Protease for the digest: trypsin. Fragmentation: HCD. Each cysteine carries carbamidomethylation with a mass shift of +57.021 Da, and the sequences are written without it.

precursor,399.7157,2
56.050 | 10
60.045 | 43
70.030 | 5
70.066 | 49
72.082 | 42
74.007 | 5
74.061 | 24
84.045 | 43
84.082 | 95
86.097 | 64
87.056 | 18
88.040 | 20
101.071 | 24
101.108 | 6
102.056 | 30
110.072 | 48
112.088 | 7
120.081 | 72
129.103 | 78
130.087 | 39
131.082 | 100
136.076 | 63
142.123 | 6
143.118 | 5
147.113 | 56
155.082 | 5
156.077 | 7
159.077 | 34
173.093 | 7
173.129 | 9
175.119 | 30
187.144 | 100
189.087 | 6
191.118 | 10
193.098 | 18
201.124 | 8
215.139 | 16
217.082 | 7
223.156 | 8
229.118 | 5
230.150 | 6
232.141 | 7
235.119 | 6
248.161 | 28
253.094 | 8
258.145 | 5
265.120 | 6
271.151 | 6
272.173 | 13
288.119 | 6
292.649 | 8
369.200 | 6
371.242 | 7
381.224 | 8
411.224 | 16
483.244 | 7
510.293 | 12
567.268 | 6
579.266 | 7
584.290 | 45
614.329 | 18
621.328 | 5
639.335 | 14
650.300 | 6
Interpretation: TITNHGR - fair
Neutral mass: 797.417 Da
Fragment matches:
56.050 | 10 ?
60.045 | 43 ?
70.030 | 5 ?
70.066 | 49 ?
72.082 | 42 ?
74.007 | 5 ?
74.061 | 24 a1
84.045 | 43 ?
84.082 | 95 ?
86.097 | 64 imm(L/I)
87.056 | 18 imm(N)
88.040 | 20 ?
101.071 | 24 ?
101.108 | 6 ?
102.056 | 30 ?
110.072 | 48 imm(H)
112.088 | 7 imm(R-NH3)
120.081 | 72 ?
129.103 | 78 ?
130.087 | 39 ?
131.082 | 100 ?
136.076 | 63 ?
142.123 | 6 ?
143.118 | 5 ?
147.113 | 56 ?
155.082 | 5 ?
156.077 | 7 ?
159.077 | 34 ?
173.093 | 7 ?
173.129 | 9 ?
175.119 | 30 y1
187.144 | 100 a2
189.087 | 6 ?
191.118 | 10 ?
193.098 | 18 ?
201.124 | 8 ?
215.139 | 16 b2
217.082 | 7 ?
223.156 | 8 ?
229.118 | 5 ?
230.150 | 6 ?
232.141 | 7 y2
235.119 | 6 ?
248.161 | 28 ?
253.094 | 8 ?
258.145 | 5 ?
265.120 | 6 ?
271.151 | 6 ?
272.173 | 13 ?
288.119 | 6 ?
292.649 | 8 y5 2+
369.200 | 6 y3
371.242 | 7 ?
381.224 | 8 ?
411.224 | 16 ?
483.244 | 7 y4
510.293 | 12 ?
567.268 | 6 y5-NH3
579.266 | 7 ?
584.290 | 45 y5
614.329 | 18 ?
621.328 | 5 ?
639.335 | 14 ?
650.300 | 6 ?